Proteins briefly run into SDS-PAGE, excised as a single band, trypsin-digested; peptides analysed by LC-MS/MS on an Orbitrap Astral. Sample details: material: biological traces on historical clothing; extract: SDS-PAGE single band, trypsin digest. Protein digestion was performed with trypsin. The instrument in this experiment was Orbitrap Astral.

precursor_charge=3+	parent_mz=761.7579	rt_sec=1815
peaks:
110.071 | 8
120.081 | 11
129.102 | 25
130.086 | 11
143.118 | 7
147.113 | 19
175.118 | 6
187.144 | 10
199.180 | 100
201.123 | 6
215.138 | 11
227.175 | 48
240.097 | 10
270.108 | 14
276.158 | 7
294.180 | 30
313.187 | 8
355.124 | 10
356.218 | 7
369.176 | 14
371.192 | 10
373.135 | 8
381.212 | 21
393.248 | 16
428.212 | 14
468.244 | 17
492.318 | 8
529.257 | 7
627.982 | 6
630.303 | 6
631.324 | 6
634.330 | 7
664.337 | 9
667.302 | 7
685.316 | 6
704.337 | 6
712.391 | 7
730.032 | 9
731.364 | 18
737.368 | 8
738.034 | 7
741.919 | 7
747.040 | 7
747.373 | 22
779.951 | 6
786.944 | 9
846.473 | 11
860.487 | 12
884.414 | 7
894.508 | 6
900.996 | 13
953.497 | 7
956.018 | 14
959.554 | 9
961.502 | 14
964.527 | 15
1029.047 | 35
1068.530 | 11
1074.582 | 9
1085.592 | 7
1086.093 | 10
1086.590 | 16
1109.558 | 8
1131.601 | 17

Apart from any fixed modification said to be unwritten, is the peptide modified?
No, nothing to report.

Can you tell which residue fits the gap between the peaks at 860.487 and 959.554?
Spacing 99.067 -> valine (V), residue mass 99.068.

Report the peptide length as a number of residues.
A total of 21 residues.

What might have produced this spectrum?
ILEQDLAQLKGDVVPGDVVFK 0.99

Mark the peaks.
120.081 [Imm-F] | 129.102 [y1-H2O] | 130.086 [y1-NH3] | 147.113 [y1] | 199.180 [a2] | 227.175 [b2] | 270.108 [internal-PGD] | 294.180 [y2] | 313.187 [internal-LAQ] | 355.124 [internal-EQD-H2O] | 356.218 [b3] | 369.176 [internal-VPGD] | 371.192 [internal-LEQ] | 373.135 [internal-EQD] | 381.212 [y7 2+] | 393.248 [y3] | 428.212 [internal-QDLA] | 468.244 [internal-PGDVV] | 492.318 [y4] | 712.391 [b6] | 741.919 [y14-H2O 2+] | 860.487 [y8] | 956.018 [y18-NH3 2+] | 959.554 [y9] | 964.527 [y18 2+] | 1029.047 [y19 2+] | 1074.582 [y10] | 1085.592 [y20 2+] | 1086.093 [y20 2+ 13C] | 1086.590 [y20 2+ 13C2] | 1131.601 [y11]

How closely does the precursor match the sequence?
Using the theoretical m/z of 761.7580, one obtains an error of -0.1 ppm.

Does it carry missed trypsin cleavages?
missed=1; after K10.